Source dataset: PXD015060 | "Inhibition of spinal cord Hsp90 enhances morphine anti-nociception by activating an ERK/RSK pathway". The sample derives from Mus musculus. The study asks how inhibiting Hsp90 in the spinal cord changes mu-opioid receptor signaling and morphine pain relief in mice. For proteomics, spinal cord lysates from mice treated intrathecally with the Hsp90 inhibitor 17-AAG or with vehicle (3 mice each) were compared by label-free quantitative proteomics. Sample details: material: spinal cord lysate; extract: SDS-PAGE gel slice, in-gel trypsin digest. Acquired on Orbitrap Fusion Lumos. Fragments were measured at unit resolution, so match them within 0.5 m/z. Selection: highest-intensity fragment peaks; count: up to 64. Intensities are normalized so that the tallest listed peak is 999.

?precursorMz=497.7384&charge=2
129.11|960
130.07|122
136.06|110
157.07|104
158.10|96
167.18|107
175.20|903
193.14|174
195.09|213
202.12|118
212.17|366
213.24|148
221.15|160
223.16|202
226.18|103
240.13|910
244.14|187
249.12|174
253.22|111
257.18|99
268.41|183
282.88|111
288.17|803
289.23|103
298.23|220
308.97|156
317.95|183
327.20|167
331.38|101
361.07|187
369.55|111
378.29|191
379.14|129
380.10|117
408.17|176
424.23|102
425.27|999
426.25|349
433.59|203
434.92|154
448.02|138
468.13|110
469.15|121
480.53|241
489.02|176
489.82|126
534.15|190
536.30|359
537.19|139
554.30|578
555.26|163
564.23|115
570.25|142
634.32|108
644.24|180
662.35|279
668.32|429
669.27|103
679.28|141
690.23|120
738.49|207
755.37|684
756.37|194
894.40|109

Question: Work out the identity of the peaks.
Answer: [(175.20, "y1"), (288.17, "y2"), (425.27, "y3"), (554.30, "y4"), (668.32, "y5"), (755.37, "y6"), (378.29, "y6(2+)"), (240.13, "b2"), (327.20, "b3"), (570.25, "b5"), (157.07, "y1-H2O"), (223.16, "b2-NH3"), (690.23, "b6-NH3"), (212.17, "a2"), (489.02, "precursor-H2O(2+)"), (426.25, "y3 M+1"), (555.26, "y4 M+1"), (669.27, "y5 M+1"), (756.37, "y6 M+1")]

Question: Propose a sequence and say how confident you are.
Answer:
  (-nh3)-QQSNEHLR 99%

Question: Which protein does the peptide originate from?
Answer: Alpha-actinin-4 (Actn4, P57780), residues 645 to 652.

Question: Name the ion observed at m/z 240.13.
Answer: The peak at m/z 240.13 is b2: the first 2 residues (QQ), charge 1+.

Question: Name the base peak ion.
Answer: m/z: 425.27 | Ion: y3 | Description: the last 3 residues (HLR), charge 1+